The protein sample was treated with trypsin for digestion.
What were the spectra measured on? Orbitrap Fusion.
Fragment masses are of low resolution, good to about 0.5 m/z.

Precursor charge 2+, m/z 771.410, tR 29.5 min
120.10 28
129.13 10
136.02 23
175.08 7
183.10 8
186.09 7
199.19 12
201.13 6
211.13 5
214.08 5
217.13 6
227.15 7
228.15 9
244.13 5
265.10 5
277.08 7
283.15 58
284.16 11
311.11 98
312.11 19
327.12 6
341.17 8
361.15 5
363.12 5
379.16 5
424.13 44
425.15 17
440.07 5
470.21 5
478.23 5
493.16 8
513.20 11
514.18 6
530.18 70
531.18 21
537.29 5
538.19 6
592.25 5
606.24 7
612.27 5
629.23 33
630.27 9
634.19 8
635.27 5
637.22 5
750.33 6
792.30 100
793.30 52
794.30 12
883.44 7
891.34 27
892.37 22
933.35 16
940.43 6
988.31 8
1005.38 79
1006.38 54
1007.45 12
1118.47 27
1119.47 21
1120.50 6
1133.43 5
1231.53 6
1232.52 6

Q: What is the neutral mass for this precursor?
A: Multiplying (m/z − 1.00728) by 2 gives a neutral mass of 1540.805 Da.

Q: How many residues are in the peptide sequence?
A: 13 residues long.

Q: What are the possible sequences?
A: FYLINVYVPNSGR, probability 99%

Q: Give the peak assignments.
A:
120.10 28 ?
129.13 10 ?
136.02 23 imm Y
175.08 7 y1
183.10 8 ?
186.09 7 ?
199.19 12 ?
201.13 6 ?
211.13 5 ?
214.08 5 y2-H2O
217.13 6 ?
227.15 7 ?
228.15 9 ?
244.13 5 ?
265.10 5 ?
277.08 7 ?
283.15 58 a2
284.16 11 ?
311.11 98 b2
312.11 19 ?
327.12 6 ?
341.17 8 ?
361.15 5 ?
363.12 5 ?
379.16 5 ?
424.13 44 b3
425.15 17 b3 13C
440.07 5 ?
470.21 5 ?
478.23 5 ?
493.16 8 ?
513.20 11 y5-NH3
514.18 6 ?
530.18 70 y5
531.18 21 y5 13C
537.29 5 b4
538.19 6 ?
592.25 5 ?
606.24 7 ?
612.27 5 y6-NH3
629.23 33 y6
630.27 9 y6 13C
634.19 8 b5-NH3
635.27 5 ?
637.22 5 ?
750.33 6 b6
792.30 100 y7
793.30 52 y7 13C
794.30 12 ?
883.44 7 ?
891.34 27 y8
892.37 22 ?
933.35 16 ?
940.43 6 ?
988.31 8 y9-NH3
1005.38 79 y9
1006.38 54 y9 13C
1007.45 12 ?
1118.47 27 y10
1119.47 21 y10 13C
1120.50 6 ?
1133.43 5 ?
1231.53 6 y11
1232.52 6 ?

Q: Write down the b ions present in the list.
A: b2, b3, b4 and b6.

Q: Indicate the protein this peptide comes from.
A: Recombination repair protein 1 (Rrp1, P27864, Drosophila melanogaster), residues 527 to 539.

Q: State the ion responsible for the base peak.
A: The signal at m/z 792.30 corresponds to y7, namely the last 7 residues (YVPNSGR), charge 1+.

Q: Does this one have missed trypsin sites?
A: Count: 0.